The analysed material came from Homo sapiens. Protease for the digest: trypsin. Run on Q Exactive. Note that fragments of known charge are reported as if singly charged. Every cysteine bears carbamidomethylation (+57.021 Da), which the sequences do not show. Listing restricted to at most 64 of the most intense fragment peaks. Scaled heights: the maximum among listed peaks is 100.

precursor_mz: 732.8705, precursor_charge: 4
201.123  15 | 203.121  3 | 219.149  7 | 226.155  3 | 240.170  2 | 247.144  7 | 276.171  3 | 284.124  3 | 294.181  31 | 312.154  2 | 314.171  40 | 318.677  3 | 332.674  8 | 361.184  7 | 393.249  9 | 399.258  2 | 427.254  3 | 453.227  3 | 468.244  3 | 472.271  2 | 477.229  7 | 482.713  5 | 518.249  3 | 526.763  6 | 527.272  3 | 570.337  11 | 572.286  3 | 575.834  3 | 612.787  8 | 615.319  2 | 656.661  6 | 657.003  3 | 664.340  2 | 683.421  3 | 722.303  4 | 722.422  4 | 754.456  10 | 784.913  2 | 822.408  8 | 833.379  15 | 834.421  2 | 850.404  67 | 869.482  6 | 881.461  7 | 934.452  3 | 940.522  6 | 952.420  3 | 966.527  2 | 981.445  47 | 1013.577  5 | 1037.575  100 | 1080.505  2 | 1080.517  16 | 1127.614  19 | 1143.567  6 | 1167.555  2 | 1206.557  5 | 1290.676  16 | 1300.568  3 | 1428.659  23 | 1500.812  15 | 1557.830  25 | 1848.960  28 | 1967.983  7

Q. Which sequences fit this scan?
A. KPDVSHGEMVSGFGPIYNYKDTIVFK (0.99)

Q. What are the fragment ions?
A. 219.15 = internal VF-CO, 226.16 = b2, 247.14 = internal VF, 276.17 = y2-H2O, 294.18 = y2, 312.15 = internal PDV, 332.67 = b6(2+), 361.18 = b7(2+), 393.25 = y3, 482.71 = b9-NH3(2+), 612.79 = b12(2+), 664.34 = b6, 822.41 = a8, 833.38 = b8-NH3, 850.40 = b8, 881.46 = y15(2+), 981.45 = b9, 1013.58 = y8, 1080.52 = b10, 1127.61 = y9, 1167.56 = b11, 1206.56 = b12-H2O, 1290.68 = y10, 1428.66 = b14, 1500.81 = y12, 1557.83 = y13, 1848.96 = y16

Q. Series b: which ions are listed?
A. b2, b6, b7, b8, b9, b10, b11, b12 and b14.

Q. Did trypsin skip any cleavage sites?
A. missed=1; after K20.

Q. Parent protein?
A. C4b-binding protein alpha chain (C4BPA, P04003), residues 241 to 266.